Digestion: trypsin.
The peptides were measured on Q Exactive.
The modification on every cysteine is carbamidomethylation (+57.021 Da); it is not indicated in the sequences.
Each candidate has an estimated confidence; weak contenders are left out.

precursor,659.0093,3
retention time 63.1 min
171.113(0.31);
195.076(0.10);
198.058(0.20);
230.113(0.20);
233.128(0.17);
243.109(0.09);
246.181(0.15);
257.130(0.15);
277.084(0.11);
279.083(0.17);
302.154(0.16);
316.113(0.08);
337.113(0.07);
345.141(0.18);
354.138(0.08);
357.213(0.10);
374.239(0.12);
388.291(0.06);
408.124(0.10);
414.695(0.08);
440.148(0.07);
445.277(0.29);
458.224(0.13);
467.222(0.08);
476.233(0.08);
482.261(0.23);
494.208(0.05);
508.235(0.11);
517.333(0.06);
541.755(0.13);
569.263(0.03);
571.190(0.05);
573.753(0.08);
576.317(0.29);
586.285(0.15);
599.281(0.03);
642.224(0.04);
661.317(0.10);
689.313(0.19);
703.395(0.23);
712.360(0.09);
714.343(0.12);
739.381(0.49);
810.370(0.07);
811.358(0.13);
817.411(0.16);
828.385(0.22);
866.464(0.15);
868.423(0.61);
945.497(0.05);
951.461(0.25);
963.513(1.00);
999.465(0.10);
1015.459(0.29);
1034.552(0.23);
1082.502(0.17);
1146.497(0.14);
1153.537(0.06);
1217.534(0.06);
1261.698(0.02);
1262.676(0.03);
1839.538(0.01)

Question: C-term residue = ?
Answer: The residue is lysine (K).

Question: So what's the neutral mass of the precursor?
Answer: Take the m/z, subtract 1.00728, multiply what remains by 3, and you get 1974.006 Da.

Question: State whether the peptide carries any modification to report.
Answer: None to report.

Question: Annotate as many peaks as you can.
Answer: 230.113: b2 | 316.113: internal GEE | 345.141: b3 | 388.291: y3 | 458.224: b4 | 482.261: y8++ | 517.333: y4 | 569.263: b5-NH3 | 586.285: b5 | 689.313: internal PYGEEL | 703.395: y6 | 714.343: b6 | 810.370: b7-H2O | 811.358: b7-NH3 | 828.385: b7 | 866.464: y7 | 945.497: y8-H2O | 963.513: y8 | 1034.552: y9

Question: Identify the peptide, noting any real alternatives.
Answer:
* TQDLQQNLAPYGEELKK, near certain
Apparently also in the isolation window: VAMM(ox)EYMAQVK, 2+, precursor 658.81. Ions: 171.113: b2 | 246.181: y2 | 302.154: b3 | 374.239: y3 | 445.277: y4 | 576.317: y5 | 739.381: y6 | 868.423: y7 | 1015.459: y8 | 1146.497: y9 | 1217.534: y10